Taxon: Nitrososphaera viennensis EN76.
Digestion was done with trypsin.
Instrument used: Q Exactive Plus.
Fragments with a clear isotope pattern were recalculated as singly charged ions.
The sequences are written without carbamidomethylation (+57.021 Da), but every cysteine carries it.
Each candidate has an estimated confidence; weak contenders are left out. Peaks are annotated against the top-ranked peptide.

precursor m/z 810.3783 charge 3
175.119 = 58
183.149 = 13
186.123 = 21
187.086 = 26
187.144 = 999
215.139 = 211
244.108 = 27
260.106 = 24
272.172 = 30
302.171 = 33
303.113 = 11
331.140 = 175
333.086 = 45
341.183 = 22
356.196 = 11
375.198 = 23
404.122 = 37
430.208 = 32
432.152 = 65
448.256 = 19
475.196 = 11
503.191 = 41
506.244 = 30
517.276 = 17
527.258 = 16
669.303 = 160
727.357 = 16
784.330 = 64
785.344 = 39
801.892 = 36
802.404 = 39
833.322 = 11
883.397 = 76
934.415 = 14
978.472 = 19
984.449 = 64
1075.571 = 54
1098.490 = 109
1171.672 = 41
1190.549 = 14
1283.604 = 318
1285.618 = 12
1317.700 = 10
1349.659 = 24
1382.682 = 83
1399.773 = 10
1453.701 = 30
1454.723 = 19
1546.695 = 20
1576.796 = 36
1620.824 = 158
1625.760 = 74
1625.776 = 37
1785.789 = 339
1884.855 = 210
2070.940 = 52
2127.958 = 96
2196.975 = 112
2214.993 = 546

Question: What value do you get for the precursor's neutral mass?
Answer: Result 2428.113 Da; calc: (m/z − 1.00728) × 3.

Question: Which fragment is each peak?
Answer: 175.12 = y1; 375.20 = y3; 506.24 = y4; 669.30 = y5; 784.33 = y6; 883.40 = y7; 984.45 = y8; 1098.49 = y9; 1283.60 = y11; 1382.68 = y12; 1453.70 = y13; 727.36 = y13(2+); 1625.76 = y15; 1785.79 = y16; 1884.86 = y17; 2070.94 = y18; 2127.96 = y19; 2214.99 = y20; 215.14 = b2; 302.17 = b3; 934.42 = y17-NH3(2+); 2196.98 = y20-H2O; 341.18 = b4-H2O; 527.26 = b5-H2O; 187.14 = a2; 186.12 = internal GK; 244.11 = internal GW; 260.11 = internal VC; 331.14 = internal SGW; 333.09 = internal CGD; 404.12 = internal CGDA; 430.21 = internal SGWV; 432.15 = internal VCGD

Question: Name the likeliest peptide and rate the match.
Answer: TISGWVCGDAVGKNTVDYMAER (confidence 0.99)

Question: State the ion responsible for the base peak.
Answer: What appears at m/z 187.144 is a2, namely the first 2 residues (TI), charge 1+, minus CO.